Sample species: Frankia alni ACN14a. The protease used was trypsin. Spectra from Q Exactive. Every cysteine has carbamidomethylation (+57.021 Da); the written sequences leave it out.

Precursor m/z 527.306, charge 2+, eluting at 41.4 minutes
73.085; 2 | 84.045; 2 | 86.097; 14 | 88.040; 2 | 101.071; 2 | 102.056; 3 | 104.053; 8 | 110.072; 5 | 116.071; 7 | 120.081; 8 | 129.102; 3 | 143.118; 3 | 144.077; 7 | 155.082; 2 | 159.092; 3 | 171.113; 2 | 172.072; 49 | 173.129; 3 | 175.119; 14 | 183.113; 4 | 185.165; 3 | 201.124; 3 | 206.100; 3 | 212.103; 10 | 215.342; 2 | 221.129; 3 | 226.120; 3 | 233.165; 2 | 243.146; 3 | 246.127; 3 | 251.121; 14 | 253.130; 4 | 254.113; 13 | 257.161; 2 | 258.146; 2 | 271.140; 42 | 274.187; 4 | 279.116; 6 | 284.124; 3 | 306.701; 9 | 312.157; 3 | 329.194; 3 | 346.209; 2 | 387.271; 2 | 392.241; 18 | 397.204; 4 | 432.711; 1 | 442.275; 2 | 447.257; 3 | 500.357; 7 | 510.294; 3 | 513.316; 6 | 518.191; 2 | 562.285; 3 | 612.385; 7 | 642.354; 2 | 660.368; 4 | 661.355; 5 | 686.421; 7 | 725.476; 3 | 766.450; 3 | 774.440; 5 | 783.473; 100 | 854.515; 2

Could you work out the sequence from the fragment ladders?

Precursor m/z 527.306 at 2+ works out to 1052.597 Da neutral mass.

y ladder as read from the C-terminus, with water plus a proton (19.018) as the base:
y1 175.119: +156.101 = R
y2 274.187: +99.068 = V
y3 387.271: +113.084 = L/I
y4 500.357: +113.086 = L/I
y? 686.421: +186.064 = a gap consistent with W, or A + D, or E + G
y? 783.473: +97.052 = P
From the final y ion to the full peptide (MH+): 270.13 = a gap consistent with N + R

The b ladder begins at 1.007 (a proton) and is read from the N-terminus:
b2 172.072: +171.065 = a gap consistent with G + N
b3 271.140: +99.068 = V

Reading, N- to C-terminus: <gap 171.065>VP<gap 186.064>LLVR (unresolved stretches are given as masses). Any L could be I.

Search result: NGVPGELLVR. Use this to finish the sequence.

The gap of 171.065 is NG, calculated 171.064.
The gap of 186.064 is GE, calculated 186.064.
The whole peptide comes to 1052.598 Da, against 1052.597 measured.

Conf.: confident, 99%
Peaks accounted for: 175.119 [y1], 274.187 [y2], 387.271 [y3], 500.357 [y4], 686.421 [y6], 783.473 [y7], 392.241 [y7^2], 172.072 [b2], 271.140 [b3], 257.161 [y2-NH3], 766.450 [y7-NH3], 253.130 [b3-H2O], 254.113 [b3-NH3], 144.077 [a2], 243.146 [a3], 155.082 [internal-PG], 284.124 [internal-PGE], 510.294 [internal-PGELL], 84.045 [immonium E-H2O], 86.097 [immonium L/I], 102.056 [immonium E]